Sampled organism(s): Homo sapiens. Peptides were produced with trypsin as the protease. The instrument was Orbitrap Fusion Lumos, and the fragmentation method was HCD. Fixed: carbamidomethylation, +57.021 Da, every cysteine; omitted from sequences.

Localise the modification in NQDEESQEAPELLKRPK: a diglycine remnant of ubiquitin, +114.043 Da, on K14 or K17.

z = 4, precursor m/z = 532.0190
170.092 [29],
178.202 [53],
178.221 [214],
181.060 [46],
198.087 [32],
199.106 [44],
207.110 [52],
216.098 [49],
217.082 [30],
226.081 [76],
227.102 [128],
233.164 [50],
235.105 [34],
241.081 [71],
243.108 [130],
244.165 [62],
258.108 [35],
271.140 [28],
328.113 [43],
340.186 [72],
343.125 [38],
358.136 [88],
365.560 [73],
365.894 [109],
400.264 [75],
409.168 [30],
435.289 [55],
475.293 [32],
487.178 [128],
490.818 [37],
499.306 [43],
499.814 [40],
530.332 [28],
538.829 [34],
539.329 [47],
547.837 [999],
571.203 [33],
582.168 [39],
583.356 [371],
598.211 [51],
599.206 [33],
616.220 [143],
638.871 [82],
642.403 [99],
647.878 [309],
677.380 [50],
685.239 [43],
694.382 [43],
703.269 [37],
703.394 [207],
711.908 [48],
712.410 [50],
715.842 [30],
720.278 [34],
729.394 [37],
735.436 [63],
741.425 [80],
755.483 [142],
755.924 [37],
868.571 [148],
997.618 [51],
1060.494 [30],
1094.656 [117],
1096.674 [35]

The site turns out to be K14: NQDEESQEAPELLK(gg)RPK. A modification at K14 accounts for y2 at 244.165 and y3 at 400.264, whereas one at K17 does not.

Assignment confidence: secure, 99%
Annotation:
SQ-18 internal	198.09
PE-28 internal	199.11
SQ internal	216.10
ES internal	217.08
b2-17	226.08
PE internal	227.10
b2	243.11
y2	244.17
QE internal	258.11
PEL internal	340.19
b3	358.14
y8^3	365.56
y3	400.26
b4	487.18
y7^2	499.31
y8-18^2	538.83
y8-17^2	539.33
y8^2	547.84
y9^2	583.36
b5-18	598.21
b5	616.22
y10-18^2	638.87
y4	642.40
y10^2	647.88
b6-18	685.24
y11-17^2	703.39
y11^2	711.91
y11^2+i	712.41
y5	755.48
y6	868.57
y7	997.62
y8	1094.66